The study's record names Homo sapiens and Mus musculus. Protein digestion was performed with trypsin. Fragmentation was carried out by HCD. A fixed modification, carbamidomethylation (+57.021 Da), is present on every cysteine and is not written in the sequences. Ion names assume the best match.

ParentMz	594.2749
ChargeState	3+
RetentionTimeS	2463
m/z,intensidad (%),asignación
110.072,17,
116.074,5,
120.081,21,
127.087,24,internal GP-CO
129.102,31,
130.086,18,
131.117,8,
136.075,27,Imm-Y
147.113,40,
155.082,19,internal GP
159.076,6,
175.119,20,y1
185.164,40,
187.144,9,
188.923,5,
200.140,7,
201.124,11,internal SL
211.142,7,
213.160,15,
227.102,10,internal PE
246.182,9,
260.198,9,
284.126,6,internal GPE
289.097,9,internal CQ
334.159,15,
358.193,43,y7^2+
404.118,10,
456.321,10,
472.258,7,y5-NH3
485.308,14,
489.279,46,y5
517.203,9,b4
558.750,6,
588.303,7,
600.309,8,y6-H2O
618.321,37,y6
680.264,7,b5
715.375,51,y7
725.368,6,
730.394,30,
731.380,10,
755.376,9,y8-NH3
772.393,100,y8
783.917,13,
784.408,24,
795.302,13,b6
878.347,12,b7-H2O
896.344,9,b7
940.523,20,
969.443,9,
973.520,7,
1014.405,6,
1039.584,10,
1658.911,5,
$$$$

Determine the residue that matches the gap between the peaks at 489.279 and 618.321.
Gap of 129.042 observed, consistent with residue mass 129.043 for glutamate (E).

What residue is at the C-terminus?
That is arginine (R).

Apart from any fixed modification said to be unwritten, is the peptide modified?
No modifications to list.

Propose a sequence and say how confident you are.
{"LCQDYDTIGPEGGSLR": 0.99}